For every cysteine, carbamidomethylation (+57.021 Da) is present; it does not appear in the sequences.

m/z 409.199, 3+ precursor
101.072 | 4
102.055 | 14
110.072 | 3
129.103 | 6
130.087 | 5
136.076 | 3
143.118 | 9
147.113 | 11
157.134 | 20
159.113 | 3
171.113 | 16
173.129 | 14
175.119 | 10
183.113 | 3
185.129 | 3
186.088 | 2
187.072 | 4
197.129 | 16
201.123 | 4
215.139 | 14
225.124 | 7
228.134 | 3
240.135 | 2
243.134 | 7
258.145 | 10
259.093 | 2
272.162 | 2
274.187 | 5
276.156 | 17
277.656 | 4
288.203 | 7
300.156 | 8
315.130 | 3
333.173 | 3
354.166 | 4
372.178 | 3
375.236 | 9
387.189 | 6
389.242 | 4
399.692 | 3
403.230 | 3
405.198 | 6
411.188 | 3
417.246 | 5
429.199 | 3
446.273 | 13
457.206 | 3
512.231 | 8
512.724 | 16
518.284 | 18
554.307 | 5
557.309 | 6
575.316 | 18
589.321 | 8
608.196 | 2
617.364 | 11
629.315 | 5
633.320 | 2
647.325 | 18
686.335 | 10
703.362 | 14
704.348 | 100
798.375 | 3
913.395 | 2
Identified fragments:
175.119: y1+ +R
288.203: y2+ +L
417.246: y3+ +E
554.307: y4+ +H
277.656: y4++
798.375: y6+ +DE
399.692: y6++
913.395: y7+ +D
457.206: y7++
185.129: b2+ +AI
333.173: y5-H2O++
512.231: y8-H2O++
512.724: y8-NH3++
411.188: b4-NH3+
157.134: a2+
101.072: immonium Q
102.055: immonium E
110.072: immonium H
Putative IDs:
* AIQDDEHELR (confidence 0.99)
Mods: none
Theoretical neutral mass: 1224.5735 Da
Share of listed intensity explained: 20%
Observed mass: 1224.575 Da

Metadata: The sample: organism: Gallus gallus; fraction: high-pH fraction 7. Proteolytic enzyme: trypsin. Instrument used: Q Exactive. Fragmentation used: HCD.